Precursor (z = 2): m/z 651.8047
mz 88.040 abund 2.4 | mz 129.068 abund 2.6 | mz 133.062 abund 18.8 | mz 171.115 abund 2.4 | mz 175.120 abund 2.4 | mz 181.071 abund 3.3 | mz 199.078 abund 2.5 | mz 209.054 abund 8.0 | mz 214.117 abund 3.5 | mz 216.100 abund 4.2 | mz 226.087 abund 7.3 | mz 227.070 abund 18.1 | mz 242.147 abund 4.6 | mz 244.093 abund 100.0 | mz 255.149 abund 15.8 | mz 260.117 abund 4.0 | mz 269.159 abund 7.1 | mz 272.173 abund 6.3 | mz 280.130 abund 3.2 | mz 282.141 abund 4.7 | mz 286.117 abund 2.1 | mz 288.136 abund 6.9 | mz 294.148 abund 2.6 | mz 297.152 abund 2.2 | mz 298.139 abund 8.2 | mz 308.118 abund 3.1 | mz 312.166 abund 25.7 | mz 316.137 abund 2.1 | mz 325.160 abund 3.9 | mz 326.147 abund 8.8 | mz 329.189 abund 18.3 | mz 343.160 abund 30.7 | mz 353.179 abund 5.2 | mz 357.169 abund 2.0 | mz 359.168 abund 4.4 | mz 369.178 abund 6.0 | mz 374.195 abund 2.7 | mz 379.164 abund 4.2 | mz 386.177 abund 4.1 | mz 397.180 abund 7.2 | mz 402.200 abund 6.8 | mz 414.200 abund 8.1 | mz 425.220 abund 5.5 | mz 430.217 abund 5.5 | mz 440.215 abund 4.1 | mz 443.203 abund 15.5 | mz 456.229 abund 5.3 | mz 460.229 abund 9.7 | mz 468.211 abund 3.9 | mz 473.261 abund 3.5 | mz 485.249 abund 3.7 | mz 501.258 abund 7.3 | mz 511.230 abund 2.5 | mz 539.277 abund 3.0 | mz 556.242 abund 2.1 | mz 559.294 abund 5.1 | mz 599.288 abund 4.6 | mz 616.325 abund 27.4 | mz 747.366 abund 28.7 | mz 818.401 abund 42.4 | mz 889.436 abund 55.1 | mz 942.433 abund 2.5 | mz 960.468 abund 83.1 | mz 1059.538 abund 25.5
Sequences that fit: {"DQVAAAMGVMGPR": "99%"}
PTMs: none
Formula: C53H91N17O17S2
Calculated mass: 1301.6220 Da
Share of listed intensity explained: 79%
Bond coverage: 11 of 12
Labelled peaks: 88.040 (a1), 171.115 (internal VA), 175.120 (y1), 214.117 (internal AAA), 216.100 (a2), 226.087 (b2-H2O), 227.070 (b2-NH3), 242.147 (internal VAA), 244.093 (b2), 255.149 (y2-NH3), 272.173 (y2), 286.117 (internal MGP), 288.136 (internal MGV), 312.166 (y3-NH3), 325.160 (b3-H2O), 329.189 (y3), 343.160 (b3), 374.195 (y7(2+)), 397.180 (b4-NH3), 414.200 (b4), 443.203 (y4-NH3), 460.229 (y4), 468.211 (b5-NH3), 485.249 (b5), 559.294 (y5), 599.288 (y6-NH3), 616.325 (y6), 747.366 (y7), 818.401 (y8), 889.436 (y9), 960.468 (y10), 1059.538 (y11)

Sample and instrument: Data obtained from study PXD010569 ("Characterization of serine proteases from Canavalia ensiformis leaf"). This sample is of Canavalia ensiformis origin. Recorded for this sample: run type: fraction series; material: leaf; extract: water extract, benzamidine-sepharose affinity eluate (serine protease enriched); fraction: gel band 11. The sample was digested using trypsin. Instrument | Q-Tof micro.